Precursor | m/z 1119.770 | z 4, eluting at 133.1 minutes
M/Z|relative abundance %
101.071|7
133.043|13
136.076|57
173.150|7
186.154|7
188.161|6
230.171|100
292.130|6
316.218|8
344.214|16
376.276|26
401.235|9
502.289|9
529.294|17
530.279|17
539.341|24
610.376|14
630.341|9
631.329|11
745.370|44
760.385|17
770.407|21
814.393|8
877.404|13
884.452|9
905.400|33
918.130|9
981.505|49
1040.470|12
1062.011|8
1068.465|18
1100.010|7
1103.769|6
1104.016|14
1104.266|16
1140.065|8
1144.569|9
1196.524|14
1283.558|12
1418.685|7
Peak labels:
immonium Q 101.071
immonium C(cam) 133.043
immonium Y 136.076
cleaved tag 230.171
int. YQ 292.130
a1 316.218
b1 344.214
y1 376.276
b2 401.235
b3 529.294
y2 539.341
y3 610.376
b4 630.341
b5 745.370
y15(3+) 760.385
y4 770.407
a6 877.404
y5 884.452
b6 905.400
y6 981.505
a7 1040.470
b7 1068.465
p-CH4SO(4+) 1103.769
p-CH4SO(4+) iso1 1104.016
p-CH4SO(4+) iso2 1104.266
y15(2+) 1140.065
y7 1144.569
b8 1196.524
b9 1283.558
Potential peptides:
1. [+229.1629]-NGQTN[+0.9840]C[+57.0215]YQSYSTM[+15.9949]SITDC[+57.0215]RETGSSK[+229.1629]YPNC[+57.0215]AYK[+229.1629] [highly likely]
2. [+229.1629]-NGQ[+0.9840]TNC[+57.0215]YQSYSTM[+15.9949]SITDC[+57.0215]RETGSSK[+229.1629]YPNC[+57.0215]AYK[+229.1629] [less likely]
These differ only in where the modification sits.
Modifications: a TMT 6/10/11-plex tag on the N-terminus, deamidation on N5, carbamidomethylation on C6, oxidation on M13, carbamidomethylation on C18, a TMT 6/10/11-plex tag on K25, carbamidomethylation on C29 and a TMT 6/10/11-plex tag on K32 | Formula: C178[13C]12H294N47[15N]3O66S4 | Calculated monoisotopic mass: 4475.0383 Da | Explained intensity: 86% | Cleavages seen: 17 of 31 | Protein match: Ribonuclease pancreatic (RNASE1, P61823) | Location: 93-124 | Organism: Bos taurus | Stretches of unproven order: Y10-D17, C18-K25

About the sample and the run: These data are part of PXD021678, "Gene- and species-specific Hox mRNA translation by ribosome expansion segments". Material from Mus musculus was analysed. Digestion protease: trypsin. Instrument: LTQ Orbitrap Elite; fragmentation: HCD.